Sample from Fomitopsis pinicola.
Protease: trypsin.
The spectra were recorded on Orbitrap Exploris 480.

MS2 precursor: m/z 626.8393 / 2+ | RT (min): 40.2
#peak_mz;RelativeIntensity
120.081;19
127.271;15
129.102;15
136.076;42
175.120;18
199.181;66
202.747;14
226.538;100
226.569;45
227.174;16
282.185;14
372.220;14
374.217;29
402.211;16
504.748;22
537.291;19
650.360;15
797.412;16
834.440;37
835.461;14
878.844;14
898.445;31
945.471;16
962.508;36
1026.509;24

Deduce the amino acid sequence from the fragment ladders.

Given a precursor m/z of 626.8393 and a charge of 2+, the neutral mass equals 1251.664 Da.

y-ion series, C-terminus onward, starting at 19.018 (water plus a proton):
y1 175.120: +156.102 = R
y3 374.217: +199.097 = perhaps A + Q (order unknown)
y5 650.360: +276.143 = perhaps L/I + Y (order unknown)
y6 797.412: +147.052 = M(+15.99)
y7 898.445: +101.033 = T
y8 1026.509: +128.064 = Q
Last y ion to MH+: 226.16 = perhaps L/I + L/I

Putting the steps together: [226.16]QTM(+15.99)[276.143][199.097]R. This is not a full sequence.

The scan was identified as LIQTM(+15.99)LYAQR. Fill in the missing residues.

226.16 Da is LI, whose residues add up to 226.168.
276.143 Da is LY, whose residues add up to 276.147.
199.097 Da is AQ, whose residues add up to 199.096.
Total: 1251.665 Da calculated, 1251.664 Da from the precursor.

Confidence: high, 99%
Interpreted peaks: immonium Y = 136.076 | y1 = 175.120 | a2 = 199.181 | b2 = 227.174 | y3 = 374.217 | y8-H2O 2+ = 504.748 | y5 = 650.360 | y6 = 797.412 | y7 = 898.445 | y8-CH4SO = 962.508 | y8 = 1026.509